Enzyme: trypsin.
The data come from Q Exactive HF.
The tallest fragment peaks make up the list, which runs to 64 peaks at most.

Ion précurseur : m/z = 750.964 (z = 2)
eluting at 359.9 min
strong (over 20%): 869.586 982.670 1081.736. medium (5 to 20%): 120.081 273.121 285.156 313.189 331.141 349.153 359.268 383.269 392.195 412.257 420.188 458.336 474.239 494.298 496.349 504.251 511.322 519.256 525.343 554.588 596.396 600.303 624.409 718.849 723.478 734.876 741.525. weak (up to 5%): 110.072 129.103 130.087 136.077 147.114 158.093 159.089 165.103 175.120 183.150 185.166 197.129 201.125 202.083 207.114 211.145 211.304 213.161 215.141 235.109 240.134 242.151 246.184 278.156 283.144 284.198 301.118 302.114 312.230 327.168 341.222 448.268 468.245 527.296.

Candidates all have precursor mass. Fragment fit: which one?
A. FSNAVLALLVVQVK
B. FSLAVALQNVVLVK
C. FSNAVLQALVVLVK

Which one? C, FSNAVLQALVVLVK.

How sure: almost certain, 99%
Peak labels:
982.670 → y9
869.586 → y8
1081.736 → y10
420.188 → b4
741.525 → y7
458.336 → y4
120.081 → imm F
349.153 → b3
412.257 → internal AVLQ
359.268 → y3
383.269 → internal ALVV
273.121 → internal SNA
392.195 → a4
285.156 → internal NAV
313.189 → internal LQA
331.141 → b3-H2O
519.256 → b5
284.198 → internal AVL
312.230 → internal LVV
246.184 → y2
341.222 → internal VLQ
235.109 → b2
242.151 → internal LQ
129.103 → y1-H2O
147.114 → y1
207.114 → a2
185.166 → internal VL-CO
213.161 → internal VL
202.083 → internal SN
130.087 → y1-NH3